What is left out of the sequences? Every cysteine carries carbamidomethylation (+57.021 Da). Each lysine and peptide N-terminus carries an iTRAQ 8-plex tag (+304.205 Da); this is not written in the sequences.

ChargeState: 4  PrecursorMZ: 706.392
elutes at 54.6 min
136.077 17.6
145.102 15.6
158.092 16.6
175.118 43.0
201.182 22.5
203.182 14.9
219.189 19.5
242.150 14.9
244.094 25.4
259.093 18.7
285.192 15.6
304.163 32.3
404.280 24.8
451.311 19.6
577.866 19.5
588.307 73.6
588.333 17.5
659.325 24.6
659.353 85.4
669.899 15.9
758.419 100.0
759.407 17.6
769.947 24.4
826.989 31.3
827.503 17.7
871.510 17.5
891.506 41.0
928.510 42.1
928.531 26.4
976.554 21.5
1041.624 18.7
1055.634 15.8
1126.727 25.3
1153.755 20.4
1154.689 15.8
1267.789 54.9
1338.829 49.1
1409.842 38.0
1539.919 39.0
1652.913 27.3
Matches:
1. VEVRPGLVLAAENELGIVAGLQDR | 99%
Elemental formula: C117[13C]7H212N35[15N]O38
Theoretical neutral mass: 2821.5968 Da
Backbone bonds with an ion: 13 of 23
Observed mass: 2821.539 Da
Order taken from the database: E2-L7, A11-N13, G20-D23
Peak annotations: y1+ +R 175.118, y5+ 588.307, y6+ +A 659.353, y7+ +V 758.419, y8+ +I 871.510, y9+ +G 928.531, y10+ +L 1041.624, b1+ +V 404.280, b7+ 1055.634, b8++ +V 577.866, b9+ +L 1267.789, b10+ +A 1338.829, b13++ +AEN 826.989, b14++ +E 891.506, b16++ +LG 976.554, y1-NH3+ 158.092, int. LQ 242.150, int. EN 244.094

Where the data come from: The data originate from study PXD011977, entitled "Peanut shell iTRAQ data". The specimen is from Arachis hypogaea. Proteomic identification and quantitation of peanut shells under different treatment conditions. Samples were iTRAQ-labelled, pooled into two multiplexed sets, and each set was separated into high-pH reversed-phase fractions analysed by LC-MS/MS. Proteolysis was carried out with trypsin. These spectra were measured on TripleTOF 5600.